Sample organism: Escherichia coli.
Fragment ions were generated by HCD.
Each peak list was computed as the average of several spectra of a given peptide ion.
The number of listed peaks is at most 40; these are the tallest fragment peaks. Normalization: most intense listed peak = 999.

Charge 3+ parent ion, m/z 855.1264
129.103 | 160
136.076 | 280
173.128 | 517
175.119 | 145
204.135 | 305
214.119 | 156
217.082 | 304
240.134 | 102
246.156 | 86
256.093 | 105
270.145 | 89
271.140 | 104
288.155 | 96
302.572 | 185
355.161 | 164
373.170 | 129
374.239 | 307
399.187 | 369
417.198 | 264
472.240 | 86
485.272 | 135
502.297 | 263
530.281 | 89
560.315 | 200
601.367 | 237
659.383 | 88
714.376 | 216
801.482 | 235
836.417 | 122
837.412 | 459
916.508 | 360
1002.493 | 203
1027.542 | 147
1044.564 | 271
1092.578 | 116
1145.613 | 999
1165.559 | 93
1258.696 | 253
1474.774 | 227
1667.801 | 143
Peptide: VAM[Oxidation]TLTGAKSISEITQDSLVQGLGK, 90%
Mods: oxidation on M3; Chemical formula: C109H191N29O39S; Theoretical neutral mass: 2562.3575 Da; Matched intensity: 54%; Bonds covered: 10 of 24; Source protein: L-lactate dehydrogenase (lldD, P33232); Species: Escherichia coli; Order not shown by the fragments: V1-I11, S12-E13, S18-L19, G22-L23, G24-K25
Peak labels:
y(2) 204.135
y(4) 374.239
y(5) 502.297
y(6) 601.367
y(8) 801.482
y(9) 916.508
y(10) 1044.564
y(11) 1145.613
y(12) 1258.696
y(14) 1474.774
y(1)-H2O 129.103
y(5)-NH3 485.272
y(10)-NH3 1027.542
int. SE 217.082
int. SIS-H2O 270.145
int. SIS 288.155
int. SISE 417.198
int. EITQ 472.240